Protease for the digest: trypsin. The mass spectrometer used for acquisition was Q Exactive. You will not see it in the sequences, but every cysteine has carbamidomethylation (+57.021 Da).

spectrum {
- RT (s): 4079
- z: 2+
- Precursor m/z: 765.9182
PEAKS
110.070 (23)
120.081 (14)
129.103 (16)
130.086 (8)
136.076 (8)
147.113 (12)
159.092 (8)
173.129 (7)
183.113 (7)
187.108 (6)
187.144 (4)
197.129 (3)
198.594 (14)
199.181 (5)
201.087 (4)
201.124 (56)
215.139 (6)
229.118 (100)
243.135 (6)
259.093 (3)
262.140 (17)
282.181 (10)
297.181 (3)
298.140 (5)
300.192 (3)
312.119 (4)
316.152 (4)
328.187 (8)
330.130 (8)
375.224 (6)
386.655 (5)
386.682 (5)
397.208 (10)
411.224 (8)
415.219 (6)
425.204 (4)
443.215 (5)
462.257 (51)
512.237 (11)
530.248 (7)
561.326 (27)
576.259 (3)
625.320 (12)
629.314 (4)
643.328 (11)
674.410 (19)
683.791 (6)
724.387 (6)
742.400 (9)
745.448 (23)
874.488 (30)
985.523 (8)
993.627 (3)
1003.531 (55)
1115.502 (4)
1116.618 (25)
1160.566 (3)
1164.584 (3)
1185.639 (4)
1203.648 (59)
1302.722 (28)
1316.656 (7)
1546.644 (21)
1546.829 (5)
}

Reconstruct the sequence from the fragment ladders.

In neutral form, the 2+ precursor at m/z 765.9182 has a mass of 1529.822 Da.

y ions: C-terminus first, starting mass water plus a proton (19.018):
y1 147.113: +128.095 = K
y2 262.140: +115.027 = D
y3 375.224: +113.084 = L/I
y4 462.257: +87.033 = S
y5 561.326: +99.069 = V
y6 674.410: +113.084 = L/I
y7 745.448: +71.038 = A
y8 874.488: +129.040 = E
y9 1003.531: +129.043 = E
y10 1116.618: +113.087 = L/I
y11 1203.648: +87.030 = S
y12 1302.722: +99.074 = V
From: last y ion; to: whole peptide (MH+); difference: 228.11 = a gap consistent with D + L/I, or E + V, or M + P

b-ion ladder, read starting at the N-terminus, from a single proton (1.007):
b2 229.118: +228.111 = a gap consistent with D + L/I, or E + V, or M + P
b3 328.187: +99.069 = V
b4 415.219: +87.032 = S

Result: <228.111>VSLEEALVSLDK, incomplete where a mass is shown. Leu and Ile weigh the same, so both are written L.

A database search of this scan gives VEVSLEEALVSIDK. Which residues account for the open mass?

228.111 Da is VE, whose residues add up to 228.111.
Calculated mass 1529.819 Da; observed 1529.822 Da.

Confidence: 99%
Assignments: b2 229.12, y11 1203.65, a2 201.12, y9 1003.53, y4 462.26, y8 874.49, y12 1302.72, y5 561.33, y10 1116.62, y7 745.45, y6 674.41, y2 262.14, y1-H2O 129.10, y1 147.11, b4-H2O 397.21, b3 328.19, internal EEA 330.13, y1-NH3 130.09, y9-H2O 985.52, internal VS 187.11, b4 415.22, internal LE 243.14, internal LE-CO 215.14, y3 375.22, internal EVS-H2O 298.14, internal LEEA 443.22, internal EA 201.09, internal EEA-H2O 312.12, y11-H2O 1185.64, internal EVS 316.15, internal EE 259.09, a3 300.19